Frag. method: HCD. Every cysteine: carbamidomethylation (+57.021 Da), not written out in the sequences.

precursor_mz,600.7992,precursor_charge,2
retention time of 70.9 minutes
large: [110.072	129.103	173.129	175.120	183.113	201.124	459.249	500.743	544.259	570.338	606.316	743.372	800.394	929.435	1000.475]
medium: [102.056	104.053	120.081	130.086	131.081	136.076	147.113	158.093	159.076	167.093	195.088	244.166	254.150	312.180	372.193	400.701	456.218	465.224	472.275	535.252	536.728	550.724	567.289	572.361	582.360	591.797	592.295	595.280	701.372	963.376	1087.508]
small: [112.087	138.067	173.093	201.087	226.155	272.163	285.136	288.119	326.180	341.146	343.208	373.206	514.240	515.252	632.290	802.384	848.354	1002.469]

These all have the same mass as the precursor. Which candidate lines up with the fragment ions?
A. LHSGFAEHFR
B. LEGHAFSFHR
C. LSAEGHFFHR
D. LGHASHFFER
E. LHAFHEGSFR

C = LSAEGHFFHR. How many b and y ions does each candidate match? 4 for A, 5 for B, 17 for C, 3 for D and 5 for E.

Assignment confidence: 99%
Peak annotations:
imm E: 102.06
imm H: 110.07
imm R-17: 112.09
imm F: 120.08
internal SA-28: 131.08
y1-17: 158.09
internal SA: 159.08
internal GH-28: 167.09
internal AE-28: 173.09
a2: 173.13
y1: 175.12
b2-18: 183.11
internal GH: 195.09
internal AE: 201.09
b2: 201.12
a3: 244.17
b3-18: 254.15
b3: 272.16
internal HF: 285.14
internal SAE: 288.12
y2: 312.18
y5^2: 372.19
y6^2: 400.70
y7-18^2: 456.22
y3: 459.25
y7^2: 465.22
y8^2: 500.74
y9-18^2: 535.25
y9^2: 544.26
a6: 567.29
parent-18^2: 591.80
parent-17^2: 592.30
b6: 595.28
y4: 606.32
y5: 743.37
y6: 800.39
y7: 929.44
y8: 1000.48
y9: 1087.51